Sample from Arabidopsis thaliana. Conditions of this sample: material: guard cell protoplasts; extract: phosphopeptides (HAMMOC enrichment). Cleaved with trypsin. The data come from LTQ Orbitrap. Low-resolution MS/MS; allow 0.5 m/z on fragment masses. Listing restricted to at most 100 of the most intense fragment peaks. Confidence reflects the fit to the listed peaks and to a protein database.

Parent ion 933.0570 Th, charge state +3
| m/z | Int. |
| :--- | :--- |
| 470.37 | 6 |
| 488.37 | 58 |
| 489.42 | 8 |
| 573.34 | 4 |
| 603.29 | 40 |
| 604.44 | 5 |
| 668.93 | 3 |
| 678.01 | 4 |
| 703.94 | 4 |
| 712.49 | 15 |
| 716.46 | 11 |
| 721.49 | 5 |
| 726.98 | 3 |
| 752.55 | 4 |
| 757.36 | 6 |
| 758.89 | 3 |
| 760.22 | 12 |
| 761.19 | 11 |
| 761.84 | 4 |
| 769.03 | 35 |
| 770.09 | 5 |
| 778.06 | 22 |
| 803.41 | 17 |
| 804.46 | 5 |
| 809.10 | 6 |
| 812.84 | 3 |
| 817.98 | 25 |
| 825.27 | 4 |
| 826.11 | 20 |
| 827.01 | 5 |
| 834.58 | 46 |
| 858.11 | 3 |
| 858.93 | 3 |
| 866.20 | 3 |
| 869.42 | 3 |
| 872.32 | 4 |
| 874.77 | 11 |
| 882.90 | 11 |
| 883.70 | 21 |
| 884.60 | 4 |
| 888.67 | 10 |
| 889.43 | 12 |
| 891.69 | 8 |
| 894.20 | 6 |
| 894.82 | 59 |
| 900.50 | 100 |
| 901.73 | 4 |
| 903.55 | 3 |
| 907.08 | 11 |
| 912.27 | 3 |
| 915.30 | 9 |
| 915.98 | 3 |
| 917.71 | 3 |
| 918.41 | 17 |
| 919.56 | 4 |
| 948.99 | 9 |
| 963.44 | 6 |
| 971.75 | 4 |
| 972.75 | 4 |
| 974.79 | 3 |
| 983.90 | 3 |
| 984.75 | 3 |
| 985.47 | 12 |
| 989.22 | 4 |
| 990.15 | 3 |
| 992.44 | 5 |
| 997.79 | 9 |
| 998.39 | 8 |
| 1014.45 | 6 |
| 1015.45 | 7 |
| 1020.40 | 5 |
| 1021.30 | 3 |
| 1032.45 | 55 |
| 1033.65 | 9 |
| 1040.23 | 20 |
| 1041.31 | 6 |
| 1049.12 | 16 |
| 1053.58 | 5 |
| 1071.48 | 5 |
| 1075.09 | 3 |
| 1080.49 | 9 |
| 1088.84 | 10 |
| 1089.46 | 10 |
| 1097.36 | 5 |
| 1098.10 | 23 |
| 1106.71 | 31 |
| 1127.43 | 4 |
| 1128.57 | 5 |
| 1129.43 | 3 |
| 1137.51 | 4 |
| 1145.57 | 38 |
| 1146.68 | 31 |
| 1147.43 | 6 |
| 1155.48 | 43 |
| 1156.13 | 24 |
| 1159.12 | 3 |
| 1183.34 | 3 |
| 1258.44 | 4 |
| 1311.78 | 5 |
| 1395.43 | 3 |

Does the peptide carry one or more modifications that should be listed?
Yes. On the peptide: phosphorylation on S10.

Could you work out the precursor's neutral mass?
The calculation (m/z − 1.00728) × 3 returns 2796.149 Da.

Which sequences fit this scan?
NGHGDFEDLS[+79.9663]ENGSIINDSLDPTDR
How sure: very high, 99%

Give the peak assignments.
488.37 y_4, 603.29 y_5, 716.46 y_6, 803.41 y_7, 918.41 y_8, 1032.45 y_9, 1145.57 y_10, 758.89 y_14++, 907.08 y_16++, 963.44 y_17++, 1159.12 y_20++, 757.36 b_7, 872.32 b_8, 985.47 b_9, 1395.43 b_12, 883.70 b_16++, 997.79 b_18++, 1098.10 b_20++, 1155.48 b_21++, 1014.45 y_9-H2O, 1015.45 y_9-NH3, 1128.57 y_10-NH3, 678.01 b_13-H3PO4++, 721.49 b_14-H3PO4++, 778.06 b_15-H3PO4++, 817.98 b_15-H2O++, 834.58 b_16-H3PO4++, 948.99 b_18-H3PO4++, 992.44 b_19-H3PO4++, 1049.12 b_20-H3PO4++, 1106.71 b_21-H3PO4++, 900.50 p-H3PO4+++, 489.42 y_4 13C, 604.44 y_5 13C, 804.46 y_7 13C, 919.56 y_8 13C, 1033.65 y_9 13C, 1129.43 y_10-NH3 13C, 1146.68 y_10 13C

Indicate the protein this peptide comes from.
Guanine nucleotide exchange factor SPIKE 1 (SPK1, Q8SAB7), residues 373 to 397 (shared; other genes: 3).